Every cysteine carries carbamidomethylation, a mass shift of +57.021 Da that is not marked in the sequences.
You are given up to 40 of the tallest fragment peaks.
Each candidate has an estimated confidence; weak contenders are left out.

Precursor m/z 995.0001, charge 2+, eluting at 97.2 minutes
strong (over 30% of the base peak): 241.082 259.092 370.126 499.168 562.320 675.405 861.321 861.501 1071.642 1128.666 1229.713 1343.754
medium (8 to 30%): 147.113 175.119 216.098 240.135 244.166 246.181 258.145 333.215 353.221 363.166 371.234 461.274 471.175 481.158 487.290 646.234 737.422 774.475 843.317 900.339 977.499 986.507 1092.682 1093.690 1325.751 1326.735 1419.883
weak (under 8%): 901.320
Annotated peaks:
* 147.113 = y1
* 216.098 = internal-NT
* 241.082 = b2
* 246.181 = y2
* 259.092 = internal-EE
* 333.215 = y3
* 363.166 = internal-FNT
* 370.126 = b3
* 461.274 = y4
* 471.175 = a4
* 481.158 = b4-18
* 499.168 = b4
* 562.320 = y5
* 646.234 = b5
* 675.405 = y6
* 774.475 = y7
* 843.317 = b7-18
* 861.321 = b7
* 861.501 = y8
* 900.339 = b8-18
* 901.320 = b8-17
* 1071.642 = y10
* 1128.666 = y11
* 1229.713 = y12
* 1325.751 = y13-18
* 1326.735 = y13-17
* 1343.754 = y13
Best hit: [Glu->pyro-Glu]-EEEEFNTGPLSVLTQSVK
Conf.: 0.60
Runners-up: something unlisted - 0.40

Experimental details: Taxon: Homo sapiens. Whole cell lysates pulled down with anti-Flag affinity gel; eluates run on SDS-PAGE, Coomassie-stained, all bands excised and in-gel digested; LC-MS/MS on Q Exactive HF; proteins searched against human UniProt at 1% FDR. Digest: trypsin. Acquisition: HCD on Q Exactive HF.